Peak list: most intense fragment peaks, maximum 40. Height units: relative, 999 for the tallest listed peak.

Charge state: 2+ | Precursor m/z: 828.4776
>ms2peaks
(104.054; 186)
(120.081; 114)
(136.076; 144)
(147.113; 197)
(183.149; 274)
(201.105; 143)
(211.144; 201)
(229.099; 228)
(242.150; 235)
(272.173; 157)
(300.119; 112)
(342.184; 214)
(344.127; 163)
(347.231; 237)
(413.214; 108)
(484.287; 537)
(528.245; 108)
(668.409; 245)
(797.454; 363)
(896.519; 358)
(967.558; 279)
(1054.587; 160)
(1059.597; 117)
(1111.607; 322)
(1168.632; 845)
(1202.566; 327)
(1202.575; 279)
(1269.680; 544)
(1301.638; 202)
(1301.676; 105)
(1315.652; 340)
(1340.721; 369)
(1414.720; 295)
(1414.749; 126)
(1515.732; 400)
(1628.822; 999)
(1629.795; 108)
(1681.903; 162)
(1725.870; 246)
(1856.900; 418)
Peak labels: {"imm Y": 136.076, "b2": 242.150, "y2": 272.173, "b6": 668.409, "y9": 1059.597}
Best candidate: LQIELAQLQYALPR, strong
Formula: C76H126N20O21; Mass error: +0.0 ppm; Bonds covered: 4 of 13; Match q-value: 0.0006; Protein: GTPase HflX (hflX, P94478); Protein positions: 125-138; Species: Bacillus subtilis

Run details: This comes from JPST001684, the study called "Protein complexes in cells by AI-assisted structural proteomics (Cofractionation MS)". Taxonomy: Bacillus subtilis subsp. subtilis str. 168. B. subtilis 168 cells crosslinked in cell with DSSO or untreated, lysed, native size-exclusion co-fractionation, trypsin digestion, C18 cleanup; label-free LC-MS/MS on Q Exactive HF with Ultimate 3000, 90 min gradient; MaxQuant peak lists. Conditions of this sample: strain: 168. Digestion: trypsin.